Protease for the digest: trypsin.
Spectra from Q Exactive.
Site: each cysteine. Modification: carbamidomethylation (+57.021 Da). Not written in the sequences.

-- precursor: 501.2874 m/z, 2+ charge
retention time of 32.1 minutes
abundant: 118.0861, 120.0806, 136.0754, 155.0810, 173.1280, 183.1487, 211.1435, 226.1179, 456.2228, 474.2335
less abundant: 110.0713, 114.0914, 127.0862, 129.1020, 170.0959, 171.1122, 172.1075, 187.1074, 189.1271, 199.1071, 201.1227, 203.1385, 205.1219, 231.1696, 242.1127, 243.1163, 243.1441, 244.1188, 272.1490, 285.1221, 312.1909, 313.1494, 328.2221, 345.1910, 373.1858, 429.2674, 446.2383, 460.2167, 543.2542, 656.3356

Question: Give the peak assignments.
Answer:
- 118.0861: y1
- 120.0806: imm F
- 173.1280: a2
- 201.1227: b2
- 226.1179: internal PGA
- 231.1696: y2
- 242.1127: internal SPG
- 312.1909: internal TPL
- 313.1494: internal SPGA
- 328.2221: y3
- 373.1858: internal PGAF
- 429.2674: y4
- 474.2335: internal PGAFT
- 656.3356: b7-H2O

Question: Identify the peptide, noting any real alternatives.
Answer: {"ISPGAFTPLV": "firm"}

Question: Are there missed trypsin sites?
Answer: No site was missed.

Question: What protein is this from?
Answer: Decorin (DCN, O46542), residues 121 to 130.

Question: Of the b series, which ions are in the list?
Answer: b2.